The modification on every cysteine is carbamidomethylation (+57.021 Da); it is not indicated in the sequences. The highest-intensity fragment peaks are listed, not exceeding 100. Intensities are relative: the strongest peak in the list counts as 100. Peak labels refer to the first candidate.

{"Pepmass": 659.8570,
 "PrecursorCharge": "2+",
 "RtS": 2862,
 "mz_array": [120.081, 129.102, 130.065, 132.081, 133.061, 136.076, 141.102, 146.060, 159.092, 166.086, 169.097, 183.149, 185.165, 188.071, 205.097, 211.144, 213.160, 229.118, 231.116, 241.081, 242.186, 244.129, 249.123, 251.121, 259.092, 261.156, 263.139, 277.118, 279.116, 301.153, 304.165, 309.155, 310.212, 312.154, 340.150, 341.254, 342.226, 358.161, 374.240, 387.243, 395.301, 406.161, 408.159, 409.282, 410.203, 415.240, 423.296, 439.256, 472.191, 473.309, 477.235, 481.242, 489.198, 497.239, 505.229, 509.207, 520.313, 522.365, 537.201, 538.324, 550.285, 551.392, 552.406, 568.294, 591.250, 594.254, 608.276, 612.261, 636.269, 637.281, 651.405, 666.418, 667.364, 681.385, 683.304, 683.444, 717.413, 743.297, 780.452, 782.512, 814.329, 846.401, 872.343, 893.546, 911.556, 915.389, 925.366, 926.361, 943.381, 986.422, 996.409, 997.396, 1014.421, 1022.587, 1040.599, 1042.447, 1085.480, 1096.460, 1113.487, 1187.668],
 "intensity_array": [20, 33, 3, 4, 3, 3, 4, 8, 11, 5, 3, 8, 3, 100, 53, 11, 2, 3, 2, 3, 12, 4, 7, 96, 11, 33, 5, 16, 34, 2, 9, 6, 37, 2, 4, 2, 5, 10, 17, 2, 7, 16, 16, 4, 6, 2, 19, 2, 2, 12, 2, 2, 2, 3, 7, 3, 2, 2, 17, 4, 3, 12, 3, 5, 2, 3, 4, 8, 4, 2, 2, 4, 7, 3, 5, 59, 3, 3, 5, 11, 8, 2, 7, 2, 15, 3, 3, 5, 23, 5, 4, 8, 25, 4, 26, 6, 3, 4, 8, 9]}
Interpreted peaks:
immonium F 120.081
y1 133.061
y2-17 244.129
a2 251.121
y2 261.156
b2 279.116
int VPI 310.212
int EEV-18 340.150
int VIK 341.254
y6^2 342.226
int EEV 358.161
y3 374.240
int FEE 406.161
b3 408.159
int VPIV 409.282
int PIVI 423.296
int EVPI 439.256
y4 473.309
int FEEV 505.229
a4 509.207
b4 537.201
int PIVIK 551.392
a5 608.276
b5 636.269
y6-17 666.418
y6 683.444
y7 782.512
b7 846.401
y8-18 893.546
y8 911.556
y9-18 1022.587
y9 1040.599
y10 1187.668
Possible peptides:
  MFEEVPIVIKN | 0.99
Modifications: none; Explained intensity: 49%; Bond coverage: 9 of 10; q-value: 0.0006; Source protein: Eukaryotic translation initiation factor 3 subunit H (EIF3H, O15372); Protein positions: 197-207; Species: Homo sapiens; Peptide ends: one end was not made by the enzyme; Order taken from the database: P6-I7

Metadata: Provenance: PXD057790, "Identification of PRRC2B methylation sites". The analysed material came from Homo sapiens. Sample conditions: strain: HEK 293T; extract: chymotrypsin digest. Cleaved with chymotrypsin. Instrument = Q Exactive; fragmentation = HCD.